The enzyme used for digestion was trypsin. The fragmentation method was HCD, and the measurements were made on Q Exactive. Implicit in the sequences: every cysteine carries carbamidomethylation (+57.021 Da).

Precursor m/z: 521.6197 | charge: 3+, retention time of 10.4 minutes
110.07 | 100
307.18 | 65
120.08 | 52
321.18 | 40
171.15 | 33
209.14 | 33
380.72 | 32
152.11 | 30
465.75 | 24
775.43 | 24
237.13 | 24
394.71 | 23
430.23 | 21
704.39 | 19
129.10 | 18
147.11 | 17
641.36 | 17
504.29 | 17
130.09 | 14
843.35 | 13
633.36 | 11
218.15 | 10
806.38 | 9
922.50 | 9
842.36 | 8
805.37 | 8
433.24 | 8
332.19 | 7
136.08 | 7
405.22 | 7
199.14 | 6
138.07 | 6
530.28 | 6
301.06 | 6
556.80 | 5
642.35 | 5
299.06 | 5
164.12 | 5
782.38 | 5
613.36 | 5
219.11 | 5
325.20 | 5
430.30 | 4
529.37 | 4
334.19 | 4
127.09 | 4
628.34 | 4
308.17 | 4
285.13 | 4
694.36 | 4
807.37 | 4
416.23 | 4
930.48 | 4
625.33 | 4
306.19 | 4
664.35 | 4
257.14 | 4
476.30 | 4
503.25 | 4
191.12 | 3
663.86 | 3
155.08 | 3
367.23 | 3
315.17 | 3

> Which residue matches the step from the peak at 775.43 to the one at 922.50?
For a gap of 147.07, the match is phenylalanine (F), with residue mass 147.07.

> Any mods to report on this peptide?
Yes. On the peptide: crotonylation on K4.

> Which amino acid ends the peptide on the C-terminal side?
K, lysine.

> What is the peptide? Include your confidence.
#1 HVAK(cr)HFAALSTNAK (0.99)

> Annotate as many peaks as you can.
immonium H 110.07, immonium F 120.08, y1-H2O 129.10, y1-NH3 130.09, y1 147.11, int FA-CO 191.12, a2 209.14, y2 218.15, int FA 219.11, b2 237.13, int HF-CO 257.14, int HF 285.13, int K(cr)H-CO 306.19, b3 308.17, y3-NH3 315.17, b5²⁺ 321.18, y3 332.19, int K(cr)H 334.19, int VAK(cr) 367.23, b6²⁺ 394.71, int AK(cr)H 405.22, b7²⁺ 430.23, y4 433.24, b8²⁺ 465.75, a4 476.30, y5-NH3 503.25, b4 504.29, y10²⁺ 530.28, b10-H2O²⁺ 556.80, a5 613.36, y11²⁺ 628.34, y6 633.36, b5 641.36, y12²⁺ 663.86, b12-H2O²⁺ 664.35, y7 704.39, y8 775.43, y9 922.50

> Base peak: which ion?
That peak, m/z 110.07, is immonium H: the immonium ion of histidine.

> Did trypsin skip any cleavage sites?
No missed cleavages.

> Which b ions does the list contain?
b2, b3, b4, b5, b6, b7 and b8.

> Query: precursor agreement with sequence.
We calculate m/z 521.6194, so the error is +0.5 ppm.